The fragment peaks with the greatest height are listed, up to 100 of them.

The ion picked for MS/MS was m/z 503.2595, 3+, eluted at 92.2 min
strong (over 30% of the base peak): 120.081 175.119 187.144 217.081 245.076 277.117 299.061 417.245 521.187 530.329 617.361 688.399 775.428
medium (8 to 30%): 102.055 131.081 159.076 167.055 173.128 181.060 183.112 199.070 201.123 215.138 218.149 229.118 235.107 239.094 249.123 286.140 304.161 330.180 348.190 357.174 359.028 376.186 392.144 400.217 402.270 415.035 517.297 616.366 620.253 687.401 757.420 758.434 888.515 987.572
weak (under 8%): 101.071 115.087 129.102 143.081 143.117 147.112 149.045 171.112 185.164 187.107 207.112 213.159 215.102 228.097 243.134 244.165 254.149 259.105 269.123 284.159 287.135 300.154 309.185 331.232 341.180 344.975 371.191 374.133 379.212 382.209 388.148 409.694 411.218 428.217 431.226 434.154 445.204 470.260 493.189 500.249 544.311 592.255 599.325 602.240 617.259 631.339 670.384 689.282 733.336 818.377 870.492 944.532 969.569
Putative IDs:
  DEFEVLSASILER | 99%
Modified residues: none; Precursor error: +0.1 ppm; Intensity explained: 64%; Residues whose order the peaks leave open: D1-E2
Annotated peaks: y(3) 417.245 | y(5) 617.361 | y(7) 775.428 | EF internal 277.117 | b(2) 245.076 | a(2) 217.081 | b(4) 521.187 | imm. F 120.081 | y(6) 688.399 | y(1) 175.119 | y(4) 530.329 | LS internal 201.123 | LS-CO internal 173.128 | b(5) 620.253 | FEV internal 376.186 | y(2) 304.161 | b(3) 392.144 | y(8) 888.515 | SA-CO internal 131.081 | EF-CO internal 249.123 | y(7)-H2O 757.420 | SA internal 159.076 | y(9) 987.572 | imm. E 102.055 | EV internal 229.118 | LS-H2O internal 183.112 | y(3)-NH3 400.217 | y(2)-NH3 287.135 | VL-CO internal 185.164 | b(5)-H2O 602.240 | y(7)-H2O²⁺ 379.212 | LE internal 243.134 | b(6) 733.336 | y(5)²⁺ 309.185 | EF-H2O internal 259.105 | VL internal 213.159 | a(4) 493.189 | y(9)-H2O 969.569 | y(6)-H2O 670.384 | b(3)-H2O 374.133
Likely also present: TLSFISVAAVDALAK, charge 3, m/z 502.62; its peaks: y(1) 147.112 | b(2) 215.138 | y(2) 218.149 | y(3) 331.232 | y(4) 402.270 | y(5) 517.297 | y(6) 616.366 | y(7) 687.401 | y(8) 758.434

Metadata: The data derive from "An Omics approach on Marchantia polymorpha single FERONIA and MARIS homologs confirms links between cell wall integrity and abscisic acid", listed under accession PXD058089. Taxonomy: Marchantia polymorpha. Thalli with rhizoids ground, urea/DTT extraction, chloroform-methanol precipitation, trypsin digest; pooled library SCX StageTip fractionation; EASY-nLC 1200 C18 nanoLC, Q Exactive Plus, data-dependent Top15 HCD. Recorded for this sample: run type: fraction series; material: thallus with rhizoids; pooled conditions: Tak-1, Tak-2, Mpfer-1, Mpmri-1; extract: strong cation exchange fractionation; fraction: SCX fraction 7. The digesting enzyme was trypsin. These are HCD spectra acquired on Q Exactive Plus.